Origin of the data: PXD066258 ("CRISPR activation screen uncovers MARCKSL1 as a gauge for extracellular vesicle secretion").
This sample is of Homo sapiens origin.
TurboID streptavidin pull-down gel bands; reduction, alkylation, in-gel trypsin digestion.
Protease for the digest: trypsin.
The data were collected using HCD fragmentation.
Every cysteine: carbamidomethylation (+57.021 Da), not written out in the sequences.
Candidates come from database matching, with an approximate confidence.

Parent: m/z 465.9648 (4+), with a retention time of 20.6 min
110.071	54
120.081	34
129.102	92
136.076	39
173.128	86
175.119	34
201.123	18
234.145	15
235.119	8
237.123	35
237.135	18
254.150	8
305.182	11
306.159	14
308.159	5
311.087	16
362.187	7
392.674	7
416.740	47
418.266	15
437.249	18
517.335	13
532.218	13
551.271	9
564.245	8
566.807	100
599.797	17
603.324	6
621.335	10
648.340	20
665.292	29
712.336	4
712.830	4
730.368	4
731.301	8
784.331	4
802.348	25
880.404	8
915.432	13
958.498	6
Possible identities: {"MCKQDPSVLHTEEMR": "99%"}
Molecular formula: C75H125N23O26S3; Share of listed intensity explained: 28%; Bond coverage: 8 of 14; Neutral mass: 1859.830 Da
Assigned peaks:
mz,ion
175.119,y1
306.159,y2
564.245,y4
665.292,y5
802.348,y6
915.432,y7
551.271,y9(2+)
599.797,y10(2+)
392.674,y6-H2O(2+)
712.336,y12-H2O(2+)
712.830,y12-NH3(2+)
437.249,int(SVLH)
532.218,int(CKQD)
110.071,imm H